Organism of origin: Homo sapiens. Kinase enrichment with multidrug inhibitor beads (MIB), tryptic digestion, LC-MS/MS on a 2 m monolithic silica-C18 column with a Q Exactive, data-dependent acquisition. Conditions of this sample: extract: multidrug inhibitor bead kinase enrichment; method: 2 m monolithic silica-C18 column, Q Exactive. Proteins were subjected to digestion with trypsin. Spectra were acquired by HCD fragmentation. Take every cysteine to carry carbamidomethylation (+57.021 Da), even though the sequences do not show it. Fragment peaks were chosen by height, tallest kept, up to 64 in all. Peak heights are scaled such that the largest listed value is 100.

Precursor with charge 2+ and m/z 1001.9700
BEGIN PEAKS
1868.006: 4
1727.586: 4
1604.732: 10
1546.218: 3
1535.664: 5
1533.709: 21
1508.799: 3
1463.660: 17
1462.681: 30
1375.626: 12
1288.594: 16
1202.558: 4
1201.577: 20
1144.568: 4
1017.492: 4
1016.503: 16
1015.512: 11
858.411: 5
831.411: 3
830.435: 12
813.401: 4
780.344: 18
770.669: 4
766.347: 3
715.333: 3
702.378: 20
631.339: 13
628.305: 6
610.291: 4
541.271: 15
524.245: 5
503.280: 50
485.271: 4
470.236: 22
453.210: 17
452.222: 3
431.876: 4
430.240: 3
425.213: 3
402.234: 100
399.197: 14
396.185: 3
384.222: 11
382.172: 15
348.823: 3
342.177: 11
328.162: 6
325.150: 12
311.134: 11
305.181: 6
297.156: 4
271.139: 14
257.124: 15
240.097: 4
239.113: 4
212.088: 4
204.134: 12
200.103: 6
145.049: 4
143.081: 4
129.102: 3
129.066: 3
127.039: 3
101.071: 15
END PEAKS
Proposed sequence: AAQQAASSSGQ[+0.9840]GQQAQTPTGK
P(correct): 50%
Alternative assignments: AAQQAASSSGQGQ[+0.9840]QAQTPTGK (confidence 40%); AAQQAASSSGQGQQ[+0.9840]AQTPTGK (confidence 5%)
Positional isomers that this scan does not fully resolve.
Protein match: Casein kinase I isoform alpha (CSNK1A1, P48729); Residues: 305-325
Marked peaks, taking the likeliest candidate:
imm Q 101.071
y1-18 129.102
b2 143.081
internal AQ 200.103
y2 204.134
internal QQ 257.124
b3 271.139
y3 305.181
internal AQQ 328.162
b4-17 382.172
y4-18 384.222
b4 399.197
y4 402.234
b5-18 452.222
b5-17 453.210
b5 470.236
y5-18 485.271
y5 503.280
b6-17 524.245
b6 541.271
b7-18 610.291
b7 628.305
y6 631.339
y7 702.378
b8 715.333
y8-17 813.401
y8 830.435
y10 1015.512
y11 1144.568
y12 1201.577
y13 1288.594
y14 1375.626
y15 1462.681
y16 1533.709
y17 1604.732